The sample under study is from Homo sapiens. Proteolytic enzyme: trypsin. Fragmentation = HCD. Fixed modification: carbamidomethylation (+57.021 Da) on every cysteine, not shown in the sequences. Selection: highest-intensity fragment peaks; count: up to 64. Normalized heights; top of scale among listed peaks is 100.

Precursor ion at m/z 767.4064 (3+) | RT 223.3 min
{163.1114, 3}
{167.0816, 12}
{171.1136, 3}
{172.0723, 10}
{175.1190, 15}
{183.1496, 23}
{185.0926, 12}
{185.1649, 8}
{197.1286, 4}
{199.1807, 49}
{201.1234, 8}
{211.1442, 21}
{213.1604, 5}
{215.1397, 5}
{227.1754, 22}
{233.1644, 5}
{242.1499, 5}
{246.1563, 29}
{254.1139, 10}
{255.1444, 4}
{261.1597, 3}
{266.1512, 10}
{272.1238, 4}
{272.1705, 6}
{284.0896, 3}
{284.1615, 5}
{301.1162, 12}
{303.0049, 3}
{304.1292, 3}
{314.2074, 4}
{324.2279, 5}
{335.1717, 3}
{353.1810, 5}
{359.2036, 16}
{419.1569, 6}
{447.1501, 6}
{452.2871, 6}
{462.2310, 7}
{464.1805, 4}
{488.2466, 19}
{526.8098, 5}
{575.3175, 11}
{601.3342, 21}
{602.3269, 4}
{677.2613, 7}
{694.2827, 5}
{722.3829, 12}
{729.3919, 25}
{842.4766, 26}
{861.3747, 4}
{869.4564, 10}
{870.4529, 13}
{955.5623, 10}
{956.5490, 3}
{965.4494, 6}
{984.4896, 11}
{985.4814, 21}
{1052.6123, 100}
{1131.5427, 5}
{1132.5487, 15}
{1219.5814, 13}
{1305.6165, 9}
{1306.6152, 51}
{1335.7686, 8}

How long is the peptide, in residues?
Length: 21 residues.

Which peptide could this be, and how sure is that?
{"GNEYMVLASPSVPLLQLESPR": 0.99}

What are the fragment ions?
{"int. SP-H2O": 167.0816, "b2+": 172.0723, "y1+": 175.1190, "int. PL-CO": 183.1496, "int. SP": 185.0926, "int. VL-CO": 185.1649, "int. VP": 197.1286, "int. LL-CO": 199.1807, "int. PL": 211.1442, "int. VL": 213.1604, "int. LL": 227.1754, "int. LQ": 242.1499, "int. SPS-H2O": 254.1139, "y2-NH3+": 255.1444, "int. PSV-H2O": 266.1512, "int. SPS": 272.1238, "y2+": 272.1705, "b3-NH3+": 284.0896, "int. PSV": 284.1615, "b3+": 301.1162, "int. PLL": 324.2279, "y3+": 359.2036, "b4-NH3+": 447.1501, "int. PLLQ": 452.2871, "b4+": 464.1805, "y4+": 488.2466, "y9++": 526.8098, "y5+": 601.3342, "b6-NH3+": 677.2613, "b6+": 694.2827, "y6+": 729.3919, "y7+": 842.4766, "b8-NH3+": 861.3747, "y8+": 955.5623, "b9+": 965.4494, "y9+": 1052.6123, "y12+": 1335.7686}

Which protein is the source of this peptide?
E3 ubiquitin-protein ligase TRIM58 (TRIM58, Q8NG06), residues 389 to 409.

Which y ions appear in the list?
y1, y2, y3, y4, y5, y6, y7, y8, y9 and y12.

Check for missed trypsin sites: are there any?
There are none.

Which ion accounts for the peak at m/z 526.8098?
m/z 526.8098 represents y9++, namely the last 9 residues (PLLQLESPR), charge 2+.